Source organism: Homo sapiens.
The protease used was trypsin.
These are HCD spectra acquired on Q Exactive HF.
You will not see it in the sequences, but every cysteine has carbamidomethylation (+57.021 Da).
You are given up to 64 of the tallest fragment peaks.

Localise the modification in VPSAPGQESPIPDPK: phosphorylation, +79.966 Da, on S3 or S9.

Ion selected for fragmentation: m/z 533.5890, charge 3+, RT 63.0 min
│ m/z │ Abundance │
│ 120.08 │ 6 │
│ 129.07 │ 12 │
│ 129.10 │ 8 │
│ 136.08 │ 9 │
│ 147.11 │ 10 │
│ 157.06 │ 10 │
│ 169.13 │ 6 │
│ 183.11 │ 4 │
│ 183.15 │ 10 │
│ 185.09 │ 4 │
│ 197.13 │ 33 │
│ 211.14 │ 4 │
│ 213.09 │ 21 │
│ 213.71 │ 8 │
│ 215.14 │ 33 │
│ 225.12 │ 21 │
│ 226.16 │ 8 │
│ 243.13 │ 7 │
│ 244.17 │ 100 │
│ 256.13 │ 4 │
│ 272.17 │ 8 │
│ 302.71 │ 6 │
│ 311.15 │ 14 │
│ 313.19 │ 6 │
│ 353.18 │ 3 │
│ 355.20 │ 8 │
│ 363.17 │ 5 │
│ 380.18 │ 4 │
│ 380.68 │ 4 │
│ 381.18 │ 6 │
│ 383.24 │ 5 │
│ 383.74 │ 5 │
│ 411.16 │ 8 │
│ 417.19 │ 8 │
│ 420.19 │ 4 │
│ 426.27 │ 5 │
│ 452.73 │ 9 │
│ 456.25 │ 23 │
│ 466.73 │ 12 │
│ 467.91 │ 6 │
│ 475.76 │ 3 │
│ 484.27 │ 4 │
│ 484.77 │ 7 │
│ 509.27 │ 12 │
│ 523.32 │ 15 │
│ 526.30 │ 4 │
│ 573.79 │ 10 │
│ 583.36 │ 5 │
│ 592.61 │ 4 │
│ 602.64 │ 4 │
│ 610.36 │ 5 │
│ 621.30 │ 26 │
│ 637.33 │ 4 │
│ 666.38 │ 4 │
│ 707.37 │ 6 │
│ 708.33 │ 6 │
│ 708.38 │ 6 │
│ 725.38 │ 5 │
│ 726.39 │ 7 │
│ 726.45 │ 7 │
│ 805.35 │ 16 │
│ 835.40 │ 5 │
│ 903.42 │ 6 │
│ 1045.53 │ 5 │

The modification sits at S9, so the peptide is VPSAPGQES(+79.97)PIPDPK. It is S9, and not S3, that fits b(4) at 355.20, y(7)^2+ at 417.19 and b(6) at 509.27.

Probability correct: 99%
Fragment assignments: 244.17 is y(2), 197.13 is b(2), 456.25 is y(4), 509.27 is b(6), 147.11 is y(1), 573.79 is y(11)-H3PO4^2+, 226.16 is y(2)-H2O, 129.10 is y(1)-H2O, 417.19 is y(7)^2+, 355.20 is b(4), 169.13 is a(2), 1045.53 is b(11)-H3PO4, 835.40 is b(9)-H3PO4, 666.38 is y(6), 256.13 is PSA internal, 637.33 is b(7), 353.18 is PSAP internal